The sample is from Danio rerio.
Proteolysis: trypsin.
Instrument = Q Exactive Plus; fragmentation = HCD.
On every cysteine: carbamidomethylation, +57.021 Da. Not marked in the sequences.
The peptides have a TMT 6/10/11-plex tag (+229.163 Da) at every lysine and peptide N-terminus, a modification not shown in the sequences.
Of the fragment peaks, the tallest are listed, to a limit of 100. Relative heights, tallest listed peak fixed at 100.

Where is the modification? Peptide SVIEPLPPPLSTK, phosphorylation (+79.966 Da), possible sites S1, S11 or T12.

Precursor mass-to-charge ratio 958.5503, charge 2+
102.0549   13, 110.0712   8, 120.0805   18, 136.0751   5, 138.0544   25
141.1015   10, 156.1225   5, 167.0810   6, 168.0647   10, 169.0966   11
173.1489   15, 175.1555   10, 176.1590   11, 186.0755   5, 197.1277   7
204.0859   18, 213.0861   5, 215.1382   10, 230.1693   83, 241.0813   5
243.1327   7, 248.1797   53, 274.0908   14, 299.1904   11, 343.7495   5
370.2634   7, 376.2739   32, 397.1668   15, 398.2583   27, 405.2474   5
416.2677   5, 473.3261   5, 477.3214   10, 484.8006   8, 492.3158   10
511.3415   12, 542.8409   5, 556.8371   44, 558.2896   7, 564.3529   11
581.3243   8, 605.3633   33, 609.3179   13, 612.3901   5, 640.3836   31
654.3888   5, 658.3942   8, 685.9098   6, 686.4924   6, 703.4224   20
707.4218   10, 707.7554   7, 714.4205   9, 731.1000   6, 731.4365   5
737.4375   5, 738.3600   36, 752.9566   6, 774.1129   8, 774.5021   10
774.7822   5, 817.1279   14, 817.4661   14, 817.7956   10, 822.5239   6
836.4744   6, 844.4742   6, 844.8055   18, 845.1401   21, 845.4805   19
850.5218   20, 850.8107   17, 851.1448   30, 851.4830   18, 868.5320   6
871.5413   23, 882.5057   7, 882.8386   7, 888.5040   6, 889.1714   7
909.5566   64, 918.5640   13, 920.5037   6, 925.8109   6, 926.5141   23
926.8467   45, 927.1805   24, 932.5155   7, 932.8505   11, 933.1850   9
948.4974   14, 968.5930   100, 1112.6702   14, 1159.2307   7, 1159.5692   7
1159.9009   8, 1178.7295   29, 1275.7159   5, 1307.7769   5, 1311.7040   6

The peptide is S(ph)VIEPLPPPLSTK; the site is S1. Checked against b4 at 738.3600, y7 at 968.5930 and y9 at 1178.7295: S1 fits, no fit for S11. Ion evidence (b4 at 738.3600, y7 at 968.5930 and y9 at 1178.7295) fits S1, not T12.

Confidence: 99%
Assignments: 968.59 is y7, 230.17 is cleaved tag, 909.56 is p-H3PO4(2+), 738.36 is b4, 376.27 is y1, 640.38 is b4-H3PO4, 1178.73 is y9, 398.26 is b2-H3PO4, 871.54 is y6, 850.52 is b6-H3PO4, 397.17 is b1, 948.50 is b6, 102.05 is Imm-E, 609.32 is b3, 511.34 is b3-H3PO4, 564.35 is y3, 477.32 is y2, 484.80 is y7(2+), 581.32 is a3, 920.50 is a6, 1307.78 is y10, 654.39 is y10(2+), 737.44 is b5-H3PO4, 405.25 is internal PLPP